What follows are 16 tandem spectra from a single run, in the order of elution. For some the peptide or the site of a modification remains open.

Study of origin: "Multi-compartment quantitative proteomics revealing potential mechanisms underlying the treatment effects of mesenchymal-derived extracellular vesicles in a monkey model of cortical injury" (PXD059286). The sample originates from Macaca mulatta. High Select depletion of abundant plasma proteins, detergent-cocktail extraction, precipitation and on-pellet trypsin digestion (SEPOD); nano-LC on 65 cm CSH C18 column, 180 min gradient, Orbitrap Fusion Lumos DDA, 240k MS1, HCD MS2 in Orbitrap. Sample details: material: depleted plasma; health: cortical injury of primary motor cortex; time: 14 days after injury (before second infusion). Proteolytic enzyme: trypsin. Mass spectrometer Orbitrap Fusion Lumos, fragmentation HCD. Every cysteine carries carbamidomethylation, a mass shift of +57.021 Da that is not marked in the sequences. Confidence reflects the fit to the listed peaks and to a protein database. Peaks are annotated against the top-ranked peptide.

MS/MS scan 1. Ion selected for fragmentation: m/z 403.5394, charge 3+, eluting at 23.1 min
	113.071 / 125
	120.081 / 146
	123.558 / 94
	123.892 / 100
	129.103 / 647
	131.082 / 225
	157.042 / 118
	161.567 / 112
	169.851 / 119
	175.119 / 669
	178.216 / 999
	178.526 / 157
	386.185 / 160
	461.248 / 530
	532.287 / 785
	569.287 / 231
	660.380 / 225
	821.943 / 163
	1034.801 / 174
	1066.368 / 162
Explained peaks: 175.119 y1+ +R | 461.248 y4+ +TGQ | 532.287 y5+ +A | 660.380 y6+ +K | 569.287 y11++ | 131.082 a2+ | 120.081 immonium F
Interpretation: ASEGGFKATGQR (90%)

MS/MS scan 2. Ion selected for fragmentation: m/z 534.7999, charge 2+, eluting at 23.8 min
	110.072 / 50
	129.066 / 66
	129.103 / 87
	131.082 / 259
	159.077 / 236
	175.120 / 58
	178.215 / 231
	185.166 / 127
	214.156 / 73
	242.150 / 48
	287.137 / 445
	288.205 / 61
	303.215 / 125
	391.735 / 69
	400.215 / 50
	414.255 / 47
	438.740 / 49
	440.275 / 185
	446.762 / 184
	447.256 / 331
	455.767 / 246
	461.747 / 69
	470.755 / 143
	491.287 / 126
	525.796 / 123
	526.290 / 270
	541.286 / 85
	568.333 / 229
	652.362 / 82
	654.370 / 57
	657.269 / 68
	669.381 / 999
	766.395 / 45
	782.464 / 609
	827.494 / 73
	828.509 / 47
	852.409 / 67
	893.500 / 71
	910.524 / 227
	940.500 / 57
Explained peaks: 303.215 y2+ +RK | 440.275 y3+ +H | 568.333 y4+ +Q | 669.381 y5+ +T | 782.464 y6+ +I | 391.735 y6++ | 910.524 y7+ +Q | 455.767 y7++ | 491.287 y8++ +A | 159.077 b2+ +SA | 287.137 b3+ +Q | 400.215 b4+ +I | 766.395 b7+ +TQH | 461.747 b8++ +R | 129.103 y1-H2O+ | 652.362 y5-NH3+ | 893.500 y7-NH3+ | 446.762 y7-H2O++ | 447.256 y7-NH3++ | 131.082 a2+ | 525.796 precursor-H2O++ | 526.290 precursor-NH3++ | 214.156 int QI-CO | 242.150 int QI | 110.072 immonium H
Interpretation: SAQITQHRK (99%)

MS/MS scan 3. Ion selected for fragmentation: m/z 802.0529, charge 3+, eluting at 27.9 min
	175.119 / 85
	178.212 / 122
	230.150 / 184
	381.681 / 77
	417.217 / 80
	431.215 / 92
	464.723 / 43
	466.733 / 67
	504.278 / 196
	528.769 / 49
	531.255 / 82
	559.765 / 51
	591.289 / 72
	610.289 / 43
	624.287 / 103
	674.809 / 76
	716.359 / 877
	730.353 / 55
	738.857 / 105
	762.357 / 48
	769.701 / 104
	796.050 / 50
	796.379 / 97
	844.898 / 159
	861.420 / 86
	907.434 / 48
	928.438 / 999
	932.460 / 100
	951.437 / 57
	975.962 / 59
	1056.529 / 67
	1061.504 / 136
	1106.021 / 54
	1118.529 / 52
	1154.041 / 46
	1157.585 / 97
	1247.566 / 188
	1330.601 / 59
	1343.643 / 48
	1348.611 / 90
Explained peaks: nothing assigned
Interpretation: no confident match

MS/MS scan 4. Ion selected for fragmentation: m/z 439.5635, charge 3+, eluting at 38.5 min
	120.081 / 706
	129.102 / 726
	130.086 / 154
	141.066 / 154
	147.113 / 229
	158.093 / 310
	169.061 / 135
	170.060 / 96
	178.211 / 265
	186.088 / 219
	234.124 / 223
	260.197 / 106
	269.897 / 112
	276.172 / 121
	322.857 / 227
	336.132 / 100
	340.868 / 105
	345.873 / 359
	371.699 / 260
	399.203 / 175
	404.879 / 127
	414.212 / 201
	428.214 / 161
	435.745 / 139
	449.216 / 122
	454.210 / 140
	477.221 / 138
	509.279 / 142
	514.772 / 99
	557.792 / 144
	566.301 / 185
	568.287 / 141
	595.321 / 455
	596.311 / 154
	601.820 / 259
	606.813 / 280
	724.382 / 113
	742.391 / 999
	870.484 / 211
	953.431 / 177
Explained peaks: 147.113 y1+ +K | 260.197 y2+ +L | 595.321 y5+ +TD[Dehydrated]H | 742.391 y6+ +F | 371.699 y6++ | 870.484 y7+ +K | 435.745 y7++ | 509.279 y8++ +F | 566.301 y9++ +N | 601.820 y10++ +A | 186.088 b2+ +NA | 129.102 y1-H2O+ | 130.086 y1-NH3+ | 724.382 y6-H2O+ | 557.792 y9-NH3++ | 169.061 b2-NH3+ | 158.093 a2+ | 276.172 int FK | 336.132 int TD[Dehydrated]H | 449.216 int TD[Dehydrated]HL | 120.081 immonium F
Interpretation: NANFKFTD[Dehydrated]HLK (50%) or NANFKFT[Dehydrated]DHLK (35%)

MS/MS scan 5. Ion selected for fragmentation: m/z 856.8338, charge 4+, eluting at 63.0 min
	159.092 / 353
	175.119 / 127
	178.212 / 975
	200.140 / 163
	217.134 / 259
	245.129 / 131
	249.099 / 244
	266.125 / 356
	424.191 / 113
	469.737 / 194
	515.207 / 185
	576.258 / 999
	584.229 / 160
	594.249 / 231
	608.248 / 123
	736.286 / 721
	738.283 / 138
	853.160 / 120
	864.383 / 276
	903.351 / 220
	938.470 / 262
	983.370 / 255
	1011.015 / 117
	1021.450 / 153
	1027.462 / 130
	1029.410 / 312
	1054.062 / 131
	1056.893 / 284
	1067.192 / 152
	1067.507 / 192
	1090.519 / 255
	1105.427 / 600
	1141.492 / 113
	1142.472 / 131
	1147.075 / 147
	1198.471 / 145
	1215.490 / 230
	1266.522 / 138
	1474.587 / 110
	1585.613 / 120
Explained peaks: 175.119 y1+ +R | 576.258 y5+ | 736.286 y6+ +C | 864.383 y7+ +K | 1027.462 y8+ +Y | 1141.492 y9+ +N | 1474.587 y11+ +DW[Dioxidation] | 903.351 y14++ +SDE | 983.370 y15++ +C | 1056.893 y16++ +F | 1105.427 y17++ +P | 1198.471 y18++ +W | 266.125 b2+ +HQ | 424.191 b4+ +SA | 584.229 b5+ +C | 1029.410 b9+ | 515.207 b9++ | 1215.490 b10+ +W | 608.248 b10++ | 1585.613 y12-H2O+ | 249.099 b2-NH3+ | 217.134 int PF-CO | 245.129 int PF | 159.092 immonium W
Interpretation: HQSACKDSDWPFCSDEDW[Dioxidation]NYKCPSGCR (85%)

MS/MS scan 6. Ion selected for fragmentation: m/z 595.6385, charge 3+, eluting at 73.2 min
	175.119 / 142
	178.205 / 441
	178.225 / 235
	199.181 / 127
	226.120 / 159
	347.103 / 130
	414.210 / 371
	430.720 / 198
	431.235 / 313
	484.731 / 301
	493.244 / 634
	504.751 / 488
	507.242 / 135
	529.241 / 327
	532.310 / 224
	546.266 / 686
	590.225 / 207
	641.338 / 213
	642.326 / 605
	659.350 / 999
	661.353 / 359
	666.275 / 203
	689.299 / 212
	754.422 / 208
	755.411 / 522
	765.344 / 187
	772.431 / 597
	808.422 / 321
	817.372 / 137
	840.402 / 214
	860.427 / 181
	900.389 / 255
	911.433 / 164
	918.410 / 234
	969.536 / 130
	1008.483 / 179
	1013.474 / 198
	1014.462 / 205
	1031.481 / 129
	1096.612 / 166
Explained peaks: 175.119 y1+ +R | 431.235 y3+ +QQ | 546.266 y4+ +D | 659.350 y5+ +L | 772.431 y6+ +L | 1096.612 y9+ +QT[Dehydrated]L | 590.225 b5+ | 689.299 b6+ +V | 900.389 b8+ +QT[Dehydrated] | 1013.474 b9+ +L | 507.242 b9++ | 414.210 y3-NH3+ | 529.241 y4-NH3+ | 641.338 y5-H2O+ | 642.326 y5-NH3+ | 754.422 y6-H2O+ | 755.411 y6-NH3+ | 226.120 b2-H2O+ | 347.103 int ADC
Interpretation: DKADCVQT[Dehydrated]LLLDQQR (75%)

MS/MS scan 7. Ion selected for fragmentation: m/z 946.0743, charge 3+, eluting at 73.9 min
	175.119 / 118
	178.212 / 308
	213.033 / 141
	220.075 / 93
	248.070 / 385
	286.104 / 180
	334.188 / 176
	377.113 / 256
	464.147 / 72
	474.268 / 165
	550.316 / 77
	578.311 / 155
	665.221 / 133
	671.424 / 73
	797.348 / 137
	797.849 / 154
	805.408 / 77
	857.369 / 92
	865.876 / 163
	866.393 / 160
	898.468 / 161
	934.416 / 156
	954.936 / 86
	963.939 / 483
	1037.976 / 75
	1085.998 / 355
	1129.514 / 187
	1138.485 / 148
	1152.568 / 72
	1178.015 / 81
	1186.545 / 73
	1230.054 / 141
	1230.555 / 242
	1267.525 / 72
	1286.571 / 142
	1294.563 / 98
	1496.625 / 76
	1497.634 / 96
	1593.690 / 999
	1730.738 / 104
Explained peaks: 175.119 y1+ +R | 474.268 y4+ +GLE | 805.408 y7+ +TTE | 797.849 y14++ | 1037.976 y18++ | 1230.555 y22++ | 248.070 b2+ +SC | 377.113 b3+ +E | 464.147 b4+ +S | 665.221 b6+ +NS | 1497.634 b14+ | 857.369 y15-H2O++ | 1178.015 y21-H2O++ | 1286.571 y23-NH3++ | 220.075 a2+ | 334.188 int PVH | 578.311 int PFPVH
Interpretation: SCESNSPFPVHPGTAE[Methyl]CCTTEGLER (35%)

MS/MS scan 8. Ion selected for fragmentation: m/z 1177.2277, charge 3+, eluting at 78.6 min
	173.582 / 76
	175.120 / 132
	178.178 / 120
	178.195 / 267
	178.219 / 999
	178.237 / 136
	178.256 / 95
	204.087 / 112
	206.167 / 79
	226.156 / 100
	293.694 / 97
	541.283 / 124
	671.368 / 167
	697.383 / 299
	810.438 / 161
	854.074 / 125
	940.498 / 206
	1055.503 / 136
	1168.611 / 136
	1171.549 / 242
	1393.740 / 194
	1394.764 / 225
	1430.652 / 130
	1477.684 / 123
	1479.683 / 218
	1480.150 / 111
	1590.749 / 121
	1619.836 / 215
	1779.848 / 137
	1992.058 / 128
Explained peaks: 175.120 y1+ +R | 541.283 y4+ +TQH | 940.498 y8+ | 1055.503 y9+ +D | 1168.611 y10+ +L | 1393.740 y12+ +PK | 697.383 y12++ | 1619.836 y14+ +PE | 810.438 y14++ | 1779.848 y15+ +C | 1480.150 y25++ | 671.368 b5+
Interpretation: NLRWTPYQGCEALCCPEPKLDSAQITQHR as its M+1 isotope (90%)

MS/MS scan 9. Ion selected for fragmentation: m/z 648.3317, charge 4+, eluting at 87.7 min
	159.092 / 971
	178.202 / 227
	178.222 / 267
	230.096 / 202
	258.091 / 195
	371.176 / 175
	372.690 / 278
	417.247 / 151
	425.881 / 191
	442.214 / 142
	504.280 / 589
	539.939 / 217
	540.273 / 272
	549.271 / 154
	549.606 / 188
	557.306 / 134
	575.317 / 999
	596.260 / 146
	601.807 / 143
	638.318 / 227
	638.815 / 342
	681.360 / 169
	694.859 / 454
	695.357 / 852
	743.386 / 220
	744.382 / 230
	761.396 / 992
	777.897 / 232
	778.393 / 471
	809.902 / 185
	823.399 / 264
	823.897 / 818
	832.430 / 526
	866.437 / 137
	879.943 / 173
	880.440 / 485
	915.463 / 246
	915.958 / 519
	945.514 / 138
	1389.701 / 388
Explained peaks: 417.247 y4+ | 504.280 y5+ +S | 575.317 y6+ +A | 761.396 y7+ +W | 832.430 y8+ +A | 945.514 y9+ +L | 601.807 y11++ +PC | 638.318 b12++ | 425.881 b12+++ | 694.859 b13++ +L | 743.386 b14++ +P | 823.399 b15++ +C | 549.271 b15+++ | 879.943 b16++ +L | 915.463 b17++ +A | 557.306 y6-H2O+ | 372.690 y7-NH3++ | 596.260 b5-H2O+ | 880.440 b8-NH3+ | 230.096 int PC-CO | 258.091 int PC | 371.176 int LPC | 442.214 int PCLA | 159.092 immonium W | 549.606 b15+++ 13C | 638.815 b12++ 13C | 915.958 b17++ 13C
Interpretation: QYQGHLAVT[Dehydrated]THGLPCLAWASAQAK (20%) or QYQGHLAVTT[Dehydrated]HGLPCLAWASAQAK (20%)

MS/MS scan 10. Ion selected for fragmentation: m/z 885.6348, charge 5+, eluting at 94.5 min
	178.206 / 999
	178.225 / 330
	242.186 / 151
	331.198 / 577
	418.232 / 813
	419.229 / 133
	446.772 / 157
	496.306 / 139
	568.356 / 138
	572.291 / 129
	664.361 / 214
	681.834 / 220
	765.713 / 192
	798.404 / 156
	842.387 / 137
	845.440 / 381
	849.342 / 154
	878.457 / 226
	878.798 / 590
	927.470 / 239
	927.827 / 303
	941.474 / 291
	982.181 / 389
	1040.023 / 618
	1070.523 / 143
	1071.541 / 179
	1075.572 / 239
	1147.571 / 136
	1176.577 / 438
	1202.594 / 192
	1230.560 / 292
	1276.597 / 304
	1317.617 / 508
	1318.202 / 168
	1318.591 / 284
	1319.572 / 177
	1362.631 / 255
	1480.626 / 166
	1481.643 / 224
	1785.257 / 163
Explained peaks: 331.198 y3+ +PSK | 418.232 y4+ +S | 664.361 y6+ +FV | 941.474 y8+ +YN | 1070.523 y9+ +E | 1230.560 y10+ +C | 1480.626 y12+ +YS | 242.186 b2+ +IK | 1075.572 b18++ | 845.440 b22+++ | 878.457 b23+++ +V | 927.470 b24+++ +F | 878.798 b23+++ 13C
Interpretation: IKHGILYDEEKHKPFSQVPTGEVFYYSCEYNFVSPSK as its M+1 isotope (90%)

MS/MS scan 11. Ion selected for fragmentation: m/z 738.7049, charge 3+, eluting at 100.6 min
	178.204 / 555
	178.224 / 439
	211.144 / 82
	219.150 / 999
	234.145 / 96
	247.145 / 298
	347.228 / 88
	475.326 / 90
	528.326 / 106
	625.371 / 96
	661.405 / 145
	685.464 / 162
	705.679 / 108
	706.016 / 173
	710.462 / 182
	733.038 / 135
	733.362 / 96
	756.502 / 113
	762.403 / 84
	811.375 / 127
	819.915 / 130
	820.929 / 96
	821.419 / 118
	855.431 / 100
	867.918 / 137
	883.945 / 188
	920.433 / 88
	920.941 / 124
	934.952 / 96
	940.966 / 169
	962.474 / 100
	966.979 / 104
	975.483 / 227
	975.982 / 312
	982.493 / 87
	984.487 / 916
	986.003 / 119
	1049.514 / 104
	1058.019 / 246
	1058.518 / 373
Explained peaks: 234.145 y2+ +SK | 347.228 y3+ +L | 475.326 y4+ +K | 685.464 y6+ +PL | 756.502 y7+ +A | 762.403 y14++ | 819.915 y15++ +D | 855.431 y16++ +A | 883.945 y17++ +G | 940.966 y18++ +N | 984.487 y19++ +S | 1058.019 y20++ +F | 705.679 y20+++ | 247.145 b2+ +VF | 975.483 y19-H2O++ | 975.982 y19-NH3++ | 1049.514 y20-NH3++ | 219.150 a2+ | 733.038 precursor-NH3+++ | 211.144 int PL | 706.016 y20+++ 13C | 1058.518 y20++ 13C
Interpretation: VFSNGADLSGITEEAPLKLSK plus a calcium ion in place of two protons (+37.947 Da), site not determined (90%)

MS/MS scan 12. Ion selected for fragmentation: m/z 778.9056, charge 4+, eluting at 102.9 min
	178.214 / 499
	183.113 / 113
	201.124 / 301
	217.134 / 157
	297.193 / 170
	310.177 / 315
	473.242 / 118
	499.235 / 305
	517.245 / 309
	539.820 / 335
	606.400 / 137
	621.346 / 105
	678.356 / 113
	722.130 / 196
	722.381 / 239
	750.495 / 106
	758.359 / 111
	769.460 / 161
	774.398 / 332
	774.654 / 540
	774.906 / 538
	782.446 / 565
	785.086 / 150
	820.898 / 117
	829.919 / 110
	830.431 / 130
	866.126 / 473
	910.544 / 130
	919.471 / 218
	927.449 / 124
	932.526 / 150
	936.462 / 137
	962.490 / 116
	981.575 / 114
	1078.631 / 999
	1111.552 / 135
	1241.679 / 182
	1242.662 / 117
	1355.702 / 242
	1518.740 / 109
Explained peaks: 310.177 y2+ +YK | 473.242 y3+ +Y | 782.446 y6+ +PVL | 910.544 y7+ +K | 981.575 y8+ +A | 1078.631 y9+ +P | 539.820 y9++ | 621.346 y10++ +Y | 866.126 y22+++ | 919.471 y23+++ +C | 517.245 b4+ | 936.462 b16++ | 499.235 b4-H2O+ | 820.898 b14-H2O++ | 927.449 b16-H2O++ | 201.124 a2+ | 774.398 precursor-H2O++++ | 774.654 precursor-NH3++++ | 297.193 int PAK | 606.400 int PAKPVL | 774.906 precursor-NH3++++ 13C
Interpretation: EVKCPFPLRPDN[Deamidated]GFVNYPAKPVLYYK (70%) or EVKCPFPLRPDNGFVN[Deamidated]YPAKPVLYYK (15%)

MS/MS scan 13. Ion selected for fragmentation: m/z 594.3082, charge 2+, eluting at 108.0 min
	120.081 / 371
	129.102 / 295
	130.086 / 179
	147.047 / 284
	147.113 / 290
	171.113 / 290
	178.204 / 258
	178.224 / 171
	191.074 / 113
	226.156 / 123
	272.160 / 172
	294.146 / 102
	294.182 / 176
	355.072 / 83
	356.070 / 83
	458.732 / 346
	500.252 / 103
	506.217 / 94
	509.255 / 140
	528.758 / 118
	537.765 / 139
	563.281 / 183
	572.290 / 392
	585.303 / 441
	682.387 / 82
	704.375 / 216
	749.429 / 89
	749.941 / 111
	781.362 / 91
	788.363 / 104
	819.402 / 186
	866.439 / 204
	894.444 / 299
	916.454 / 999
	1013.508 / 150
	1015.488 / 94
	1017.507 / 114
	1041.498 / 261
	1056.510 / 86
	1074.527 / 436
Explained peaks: 147.113 y1+ +K | 294.182 y2+ +F | 682.387 y5+ +FQL | 819.402 y6+ +D[Cation:Na] | 916.454 y7+ +P | 458.732 y7++ | 1017.507 y8+ +T | 509.255 y8++ | 1074.527 y9+ +G | 537.765 y9++ | 171.113 b2+ +LG | 272.160 b3+ +T | 506.217 b5+ +PD[Cation:Na] | 781.362 b7+ +FQ | 894.444 b8+ +L | 1041.498 b9+ +F | 129.102 y1-H2O+ | 130.086 y1-NH3+ | 500.252 y8-H2O++ | 1056.510 y9-H2O+ | 528.758 y9-H2O++ | 866.439 a8+ | 1013.508 a9+ | 585.303 precursor-H2O++ | 120.081 immonium F
Interpretation: LGTPDFQLFK with a sodium ion in place of a proton (+21.982 Da); the site is not settled (90%)

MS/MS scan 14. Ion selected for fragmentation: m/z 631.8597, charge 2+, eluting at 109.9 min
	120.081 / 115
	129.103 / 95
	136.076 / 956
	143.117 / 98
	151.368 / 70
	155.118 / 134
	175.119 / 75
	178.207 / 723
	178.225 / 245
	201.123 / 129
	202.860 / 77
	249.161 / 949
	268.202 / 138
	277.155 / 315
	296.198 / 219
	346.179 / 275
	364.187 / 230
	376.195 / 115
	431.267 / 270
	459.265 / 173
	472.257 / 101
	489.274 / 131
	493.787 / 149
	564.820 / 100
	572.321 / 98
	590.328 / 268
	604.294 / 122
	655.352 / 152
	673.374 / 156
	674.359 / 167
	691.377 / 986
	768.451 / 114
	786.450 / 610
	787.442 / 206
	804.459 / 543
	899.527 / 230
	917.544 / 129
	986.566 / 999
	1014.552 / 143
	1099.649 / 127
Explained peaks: 175.119 y1+ +R | 376.195 y3+ +SN | 489.274 y4+ +L | 590.328 y5+ +T | 786.450 y7+ +LT[Dehydrated] | 899.527 y8+ +L | 986.566 y9+ +S | 493.787 y9++ | 1099.649 y10+ +L | 277.155 b2+ +YL | 364.187 b3+ +S | 472.257 y4-NH3+ | 572.321 y5-H2O+ | 655.352 y6-H2O+ | 346.179 b3-H2O+ | 459.265 b4-H2O+ | 249.161 a2+ | 201.123 int LS | 136.076 immonium Y
Interpretation: YLSLLT[Dehydrated]TLSNR (40%) or YLS[Dehydrated]LLTTLSNR (25%) or YLSLLTT[Dehydrated]LSNR (10%)

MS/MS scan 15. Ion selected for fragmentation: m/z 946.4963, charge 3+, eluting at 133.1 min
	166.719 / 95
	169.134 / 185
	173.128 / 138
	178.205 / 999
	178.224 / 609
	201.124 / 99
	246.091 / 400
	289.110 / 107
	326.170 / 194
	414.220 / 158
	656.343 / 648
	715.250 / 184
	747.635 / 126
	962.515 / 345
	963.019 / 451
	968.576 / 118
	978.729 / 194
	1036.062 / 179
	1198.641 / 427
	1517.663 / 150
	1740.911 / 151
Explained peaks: 656.343 y5+ | 962.515 y16++ | 1036.062 y17++ +F | 1198.641 y20++ +PDL | 246.091 b2+ +MN | 326.170 int PDL | 963.019 y16++ 13C
Interpretation: MNPVPDLFPPN[Deamidated]FKSQLQKVPPEWK (40%) or MNPVPDLFPPNFKSQLQ[Deamidated]KVPPEWK (5%) or MNPVPDLFPPNFKSQ[Deamidated]LQKVPPEWK (5%)

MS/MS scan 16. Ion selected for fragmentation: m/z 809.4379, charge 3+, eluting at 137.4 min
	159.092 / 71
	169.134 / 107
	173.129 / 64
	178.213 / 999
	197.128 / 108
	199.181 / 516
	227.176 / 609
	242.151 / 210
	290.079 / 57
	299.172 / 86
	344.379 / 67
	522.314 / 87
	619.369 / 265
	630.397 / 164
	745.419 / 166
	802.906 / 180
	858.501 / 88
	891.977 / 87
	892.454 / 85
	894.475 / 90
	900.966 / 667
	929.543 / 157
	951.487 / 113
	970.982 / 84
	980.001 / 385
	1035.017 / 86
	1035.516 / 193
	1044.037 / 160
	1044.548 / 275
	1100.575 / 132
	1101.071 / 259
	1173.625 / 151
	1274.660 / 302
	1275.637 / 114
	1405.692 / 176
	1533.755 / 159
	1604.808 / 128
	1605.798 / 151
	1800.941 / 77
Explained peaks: 630.397 y5+ | 745.419 y6+ +D | 858.501 y7+ +I | 929.543 y8+ +A | 1044.548 y9+ +D | 1173.625 y10+ +E | 1274.660 y11+ +T | 1405.692 y12+ +M | 1533.755 y13+ +Q | 1604.808 y14+ +A | 802.906 y14++ | 1800.941 y16+ +PV | 900.966 y16++ | 951.487 y17++ +T | 980.001 y18++ +G | 1044.037 y19++ +Q | 1100.575 y20++ +L | 227.176 b2+ +IL | 892.454 y16-NH3++ | 970.982 y18-H2O++ | 1035.017 y19-H2O++ | 1035.516 y19-NH3++ | 199.181 a2+ | 169.134 int PV-CO | 197.128 int PV | 242.151 int LQ | 299.172 int LQG | 1101.071 y20++ 13C
Interpretation: ILLQGTPVAQMTEDAIDAER[Methyl]LK (65%) or ILLQGTPVAQMTEDAIDAE[Methyl]RLK (20%)